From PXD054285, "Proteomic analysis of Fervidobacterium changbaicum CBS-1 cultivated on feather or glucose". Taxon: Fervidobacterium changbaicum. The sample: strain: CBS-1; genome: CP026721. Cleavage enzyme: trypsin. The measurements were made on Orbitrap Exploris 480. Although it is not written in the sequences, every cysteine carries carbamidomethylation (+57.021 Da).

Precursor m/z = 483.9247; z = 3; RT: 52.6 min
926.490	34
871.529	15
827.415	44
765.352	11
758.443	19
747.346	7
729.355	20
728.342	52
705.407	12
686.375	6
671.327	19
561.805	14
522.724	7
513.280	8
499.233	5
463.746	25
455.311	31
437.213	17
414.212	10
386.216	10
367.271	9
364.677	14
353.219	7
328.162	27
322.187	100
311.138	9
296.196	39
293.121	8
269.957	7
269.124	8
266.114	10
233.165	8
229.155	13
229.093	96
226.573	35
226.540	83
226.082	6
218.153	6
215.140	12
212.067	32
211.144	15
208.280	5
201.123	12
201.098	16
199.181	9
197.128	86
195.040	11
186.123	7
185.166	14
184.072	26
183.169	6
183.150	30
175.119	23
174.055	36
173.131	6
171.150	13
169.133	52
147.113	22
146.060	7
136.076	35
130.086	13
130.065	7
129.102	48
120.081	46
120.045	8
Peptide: NNVPVVVGPHDFR
ID confidence: 99%
Modifications: none; Precursor error: -0.1 ppm; Share of listed intensity explained: 53%; Cleavages seen: 10 of 12; Taxon: Fervidobacterium changbaicum; Termini: one end was not made by the enzyme; Order not fixed by the main ion series: P9-H10
Assigned peaks: 322.187 y2 | 229.093 b2 | 197.128 internal VP | 169.133 internal VP-CO | 728.342 y6 | 120.081 Imm-F | 827.415 y7 | 296.196 internal VPV | 926.490 y8 | 212.067 b2-NH3 | 328.162 b3 | 463.746 y8++ | 175.119 y1 | 671.327 y5 | 437.213 y3 | 201.098 a2 | 364.677 y6++ | 561.805 y10++ | 414.212 y7++ | 311.138 b3-NH3 | 513.280 y9++ | 353.219 internal VVGP